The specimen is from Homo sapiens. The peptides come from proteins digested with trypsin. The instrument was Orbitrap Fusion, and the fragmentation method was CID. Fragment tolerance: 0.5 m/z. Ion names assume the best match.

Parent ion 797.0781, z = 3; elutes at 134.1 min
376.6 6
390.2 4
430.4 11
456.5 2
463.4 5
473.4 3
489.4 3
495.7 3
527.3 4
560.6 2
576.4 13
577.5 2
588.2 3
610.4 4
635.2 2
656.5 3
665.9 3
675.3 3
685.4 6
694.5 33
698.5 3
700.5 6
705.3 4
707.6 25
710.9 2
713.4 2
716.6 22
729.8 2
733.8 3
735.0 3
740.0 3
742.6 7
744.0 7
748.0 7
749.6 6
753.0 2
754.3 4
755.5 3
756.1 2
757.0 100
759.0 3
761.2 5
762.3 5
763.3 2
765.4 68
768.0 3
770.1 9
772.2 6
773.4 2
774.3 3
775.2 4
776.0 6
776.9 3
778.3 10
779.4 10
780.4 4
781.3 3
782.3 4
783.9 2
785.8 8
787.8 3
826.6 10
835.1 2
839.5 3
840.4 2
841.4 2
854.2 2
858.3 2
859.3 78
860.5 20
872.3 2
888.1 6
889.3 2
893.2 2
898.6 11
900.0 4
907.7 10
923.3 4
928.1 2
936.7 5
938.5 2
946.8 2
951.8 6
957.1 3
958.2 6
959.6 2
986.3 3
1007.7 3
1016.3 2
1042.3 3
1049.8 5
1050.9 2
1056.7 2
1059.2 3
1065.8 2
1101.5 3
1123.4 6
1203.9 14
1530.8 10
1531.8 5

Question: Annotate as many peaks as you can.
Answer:
489.4	y4
576.4	y5
675.3	y6
859.3	y8
430.4	y8^2
456.5	b2
527.3	b3
656.5	b4
713.4	b5
826.6	b6
716.6	b11^2
1530.8	b12
907.7	b15^2
707.6	b11-H2O^2
757.0	b12-H2O^2
898.6	b15-H2O^2
577.5	y5 M+1
1531.8	b12 M+1

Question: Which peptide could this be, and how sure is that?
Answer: (tmt)-LLAEGIC(cam)DNDTVPSVSSINR (secure, 99%)

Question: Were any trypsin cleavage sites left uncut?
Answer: No.

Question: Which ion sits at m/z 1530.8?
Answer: The peak at m/z 1530.8 is assigned to b12, which represents the first 12 residues (LLAEGICDNDTV), charge 1+.